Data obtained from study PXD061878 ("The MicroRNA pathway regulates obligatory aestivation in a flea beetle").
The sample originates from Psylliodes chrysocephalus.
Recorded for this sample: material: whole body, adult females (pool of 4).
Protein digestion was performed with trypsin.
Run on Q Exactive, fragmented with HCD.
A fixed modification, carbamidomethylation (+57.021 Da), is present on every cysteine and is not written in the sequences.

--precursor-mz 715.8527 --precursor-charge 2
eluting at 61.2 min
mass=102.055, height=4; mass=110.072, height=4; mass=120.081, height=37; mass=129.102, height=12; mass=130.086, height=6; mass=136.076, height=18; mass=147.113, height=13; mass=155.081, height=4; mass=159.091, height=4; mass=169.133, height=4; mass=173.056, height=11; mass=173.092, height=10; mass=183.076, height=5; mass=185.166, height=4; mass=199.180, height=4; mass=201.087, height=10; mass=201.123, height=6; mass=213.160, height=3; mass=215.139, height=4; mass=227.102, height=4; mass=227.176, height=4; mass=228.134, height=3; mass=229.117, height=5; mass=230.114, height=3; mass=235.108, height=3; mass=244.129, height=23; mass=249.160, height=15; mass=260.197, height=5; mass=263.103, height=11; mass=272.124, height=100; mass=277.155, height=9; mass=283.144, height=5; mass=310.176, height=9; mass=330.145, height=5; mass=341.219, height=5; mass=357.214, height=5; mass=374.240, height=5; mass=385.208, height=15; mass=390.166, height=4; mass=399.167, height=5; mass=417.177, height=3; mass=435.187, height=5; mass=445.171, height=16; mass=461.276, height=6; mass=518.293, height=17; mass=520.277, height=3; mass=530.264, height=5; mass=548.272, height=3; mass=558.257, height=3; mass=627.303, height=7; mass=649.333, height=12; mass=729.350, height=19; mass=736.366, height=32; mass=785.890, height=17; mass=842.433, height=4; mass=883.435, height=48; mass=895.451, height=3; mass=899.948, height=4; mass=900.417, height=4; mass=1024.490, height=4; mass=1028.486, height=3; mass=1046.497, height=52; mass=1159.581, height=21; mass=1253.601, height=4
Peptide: DGVIYFSMGSNLK
Confidence: near certain, 99%
Mods: none
Elemental formula: C64H99N15O20S
Calculated mass: 1429.6912 Da
Explained intensity: 70%
Measured neutral mass: 1429.691 Da
Peak annotations: imm(F) (120.08), y1-H2O (129.10), y1-NH3 (130.09), imm(Y) (136.08), y1 (147.11), b2 (173.06), internal VI-CO (185.17), internal VI (213.16), internal NL (228.13), internal FS (235.11), a3 (244.13), internal IY-CO (249.16), y2 (260.20), b3 (272.12), internal IY (277.16), y3-NH3 (357.21), y3 (374.24), b4 (385.21), y4 (461.28), y5 (518.29), a5 (520.28), b5-H2O (530.26), b5 (548.27), y6 (649.33), y7 (736.37), y8 (883.44), y9-H2O (1028.49), y9 (1046.50), y10 (1159.58)